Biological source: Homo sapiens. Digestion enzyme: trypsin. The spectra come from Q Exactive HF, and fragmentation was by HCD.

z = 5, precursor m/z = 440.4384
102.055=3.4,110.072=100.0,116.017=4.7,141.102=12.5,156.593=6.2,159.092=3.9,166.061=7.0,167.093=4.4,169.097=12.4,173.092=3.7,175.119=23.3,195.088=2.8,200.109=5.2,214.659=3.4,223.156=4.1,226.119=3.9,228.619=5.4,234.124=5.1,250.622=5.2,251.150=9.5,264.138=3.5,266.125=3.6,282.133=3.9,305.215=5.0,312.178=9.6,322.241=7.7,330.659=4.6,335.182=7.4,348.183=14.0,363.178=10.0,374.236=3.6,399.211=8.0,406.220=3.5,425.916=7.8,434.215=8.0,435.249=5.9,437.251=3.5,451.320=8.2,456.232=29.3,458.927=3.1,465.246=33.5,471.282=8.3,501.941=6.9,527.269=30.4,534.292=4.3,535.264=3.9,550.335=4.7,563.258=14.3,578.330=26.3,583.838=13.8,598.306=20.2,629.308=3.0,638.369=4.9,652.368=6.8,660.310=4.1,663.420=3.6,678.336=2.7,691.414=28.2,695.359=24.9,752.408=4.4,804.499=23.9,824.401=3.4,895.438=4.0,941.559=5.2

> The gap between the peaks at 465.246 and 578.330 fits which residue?
The gap amounts to 113.084; the matching residue is leucine or isoleucine (L/I) at residue mass 113.084.

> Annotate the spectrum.
mz,ion
175.119,y1
312.178,y2
156.593,y2^2
399.211,y3
200.109,y3^2
456.232,y4
228.619,y4^2
527.269,y5
264.138,y5^2
598.306,y6
695.359,y7
348.183,y7^2
824.401,y8
895.438,y9
629.308,y13^2
465.246,b1
578.330,b2
691.414,b3
804.499,b4
941.559,b5
471.282,b5^2
583.838,b8^2
652.368,b9^2
435.249,b9^3
458.927,b10^3
752.408,b11^2
501.941,b11^3
534.292,b12^3
678.336,y7-NH3
437.251,a1
550.335,a2
663.420,a3
141.102,int(PA-CO)
167.093,int(GH-CO)
169.097,int(PA)
195.088,int(GH)
223.156,int(LH-CO)
226.119,int(PAG)
251.150,int(LH)
266.125,int(AGH)
363.178,int(HPAG)
434.215,int(PAGHA)
563.258,int(PAGHAE)
102.055,immonium E
110.072,immonium H
305.215,whole tag

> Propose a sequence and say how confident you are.
[+304.2071]-C[+57.0215]LLLHPAGHAEPAAGSHR
Probability: 0.99

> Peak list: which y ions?
y1, y2, y3, y4, y5, y6, y7, y8, y9 and y13.

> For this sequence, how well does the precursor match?
With a calculated m/z of 440.4373, the error comes to +2.6 ppm.

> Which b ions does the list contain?
b1, b2, b3, b4, b5, b8, b9, b10, b11 and b12.

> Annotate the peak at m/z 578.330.
The identity of the m/z 578.330 peak is b2: the first 2 residues (CL), charge 1+.